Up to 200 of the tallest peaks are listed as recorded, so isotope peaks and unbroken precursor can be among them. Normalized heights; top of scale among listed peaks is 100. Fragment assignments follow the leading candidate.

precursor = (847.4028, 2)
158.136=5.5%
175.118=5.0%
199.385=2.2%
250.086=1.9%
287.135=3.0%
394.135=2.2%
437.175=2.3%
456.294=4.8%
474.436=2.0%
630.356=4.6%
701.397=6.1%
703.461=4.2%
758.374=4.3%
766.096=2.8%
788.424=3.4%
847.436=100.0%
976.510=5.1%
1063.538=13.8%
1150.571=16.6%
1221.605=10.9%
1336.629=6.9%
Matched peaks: y1 +R at 175.118; y4 +PAL at 456.294; y6 +SS at 630.356; y7 +A at 701.397; y8 +S at 788.424; y10 +ST at 976.510; y11 +S at 1063.538; y12 +S at 1150.571; y13 +A at 1221.605; y14 +D at 1336.629; b4 at 287.135
Candidate: AASGADASSSTSASSPALR
Confidence: very high
Modified residues: none
Chemical formula: C66H112N22O30
Calculated mass: 1692.7915 Da
Matched intensity: 39%
Cleavages seen: 11 of 18
From protein: G domain-containing protein (CHLRE_14g616600v5, A0A2K3CXP1)
Taxon: Chlamydomonas reinhardtii

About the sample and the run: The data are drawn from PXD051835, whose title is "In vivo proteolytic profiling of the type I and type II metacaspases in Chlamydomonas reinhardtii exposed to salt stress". Sample origin: Chlamydomonas reinhardtii. Proteins were cut into peptides with trypsin. Instrument | Q Exactive HF.